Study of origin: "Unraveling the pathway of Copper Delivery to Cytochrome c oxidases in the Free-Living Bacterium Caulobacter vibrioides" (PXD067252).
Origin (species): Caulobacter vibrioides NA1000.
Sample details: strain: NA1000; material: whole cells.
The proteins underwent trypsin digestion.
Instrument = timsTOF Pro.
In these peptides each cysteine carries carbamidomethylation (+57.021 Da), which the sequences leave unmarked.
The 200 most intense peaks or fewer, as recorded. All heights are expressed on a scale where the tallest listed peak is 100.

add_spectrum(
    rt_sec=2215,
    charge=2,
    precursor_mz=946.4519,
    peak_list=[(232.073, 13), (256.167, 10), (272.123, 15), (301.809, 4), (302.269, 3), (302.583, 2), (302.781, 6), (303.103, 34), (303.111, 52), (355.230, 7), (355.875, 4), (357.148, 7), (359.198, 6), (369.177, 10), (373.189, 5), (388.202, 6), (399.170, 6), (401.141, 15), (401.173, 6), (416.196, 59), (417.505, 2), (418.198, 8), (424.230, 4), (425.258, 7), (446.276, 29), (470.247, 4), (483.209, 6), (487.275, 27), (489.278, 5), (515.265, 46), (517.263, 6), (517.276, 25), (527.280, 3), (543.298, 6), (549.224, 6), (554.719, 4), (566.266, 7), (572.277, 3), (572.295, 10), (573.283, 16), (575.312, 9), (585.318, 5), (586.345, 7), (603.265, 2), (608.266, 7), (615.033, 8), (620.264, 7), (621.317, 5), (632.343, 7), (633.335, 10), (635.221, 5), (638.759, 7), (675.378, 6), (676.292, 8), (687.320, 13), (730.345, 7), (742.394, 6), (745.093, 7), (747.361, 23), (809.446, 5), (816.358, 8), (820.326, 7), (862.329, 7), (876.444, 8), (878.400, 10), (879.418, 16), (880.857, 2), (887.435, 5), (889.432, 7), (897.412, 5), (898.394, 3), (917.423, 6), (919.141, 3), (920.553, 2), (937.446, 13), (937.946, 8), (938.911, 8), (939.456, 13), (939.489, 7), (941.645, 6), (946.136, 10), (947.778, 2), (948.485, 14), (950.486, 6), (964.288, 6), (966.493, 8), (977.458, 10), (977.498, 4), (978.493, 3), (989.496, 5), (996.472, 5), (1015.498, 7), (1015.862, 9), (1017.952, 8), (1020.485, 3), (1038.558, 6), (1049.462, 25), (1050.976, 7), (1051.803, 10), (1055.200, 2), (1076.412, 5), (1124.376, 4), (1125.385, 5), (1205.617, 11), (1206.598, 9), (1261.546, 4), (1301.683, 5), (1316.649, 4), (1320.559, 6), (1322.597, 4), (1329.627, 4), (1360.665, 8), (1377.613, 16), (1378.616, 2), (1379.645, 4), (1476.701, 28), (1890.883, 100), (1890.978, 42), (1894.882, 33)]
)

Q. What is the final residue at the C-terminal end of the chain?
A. R, that is, arginine.

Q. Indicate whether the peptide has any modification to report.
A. No modification to report.

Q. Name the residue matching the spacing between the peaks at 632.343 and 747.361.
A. Between the peaks lies a gap of 115.018, matching aspartate (D), for which the residue mass is 115.027.

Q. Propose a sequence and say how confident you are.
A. CAALVGDEVVMDGEATVR, 99%

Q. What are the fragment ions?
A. 446.276 [y4]; 575.312 [y5 +E]; 632.343 [y6 +G]; 747.361 [y7 +D]; 878.400 [y8 +M]; 977.458 [y9 +V]; 1377.613 [y13]; 1476.701 [y14 +V]; 232.073 [b2 +CA]; 303.111 [b3 +A]; 416.196 [b4 +L]; 515.265 [b5 +V]; 572.295 [b6 +G]; 687.320 [b7 +D]; 816.358 [b8 +E]; 730.345 [y7-NH3]; 897.412 [b9-H2O]; 996.472 [b10-H2O]; 388.202 [a4]; 937.446 [parent-H2O^2+]; 256.167 [internal AAL]; 272.123 [internal VGD]; 937.946 [parent-H2O^2+ M+1]; 1378.616 [y13 M+1]

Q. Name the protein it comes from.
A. 3-hydroxybutyryl-CoA dehydratase (CCNA_03613, A0A0H3CC15), residues 123 to 140.

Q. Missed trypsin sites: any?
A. None.

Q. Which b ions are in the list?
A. b2, b3, b4, b5, b6, b7 and b8.

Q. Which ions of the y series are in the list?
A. y4, y5, y6, y7, y8, y9, y13 and y14.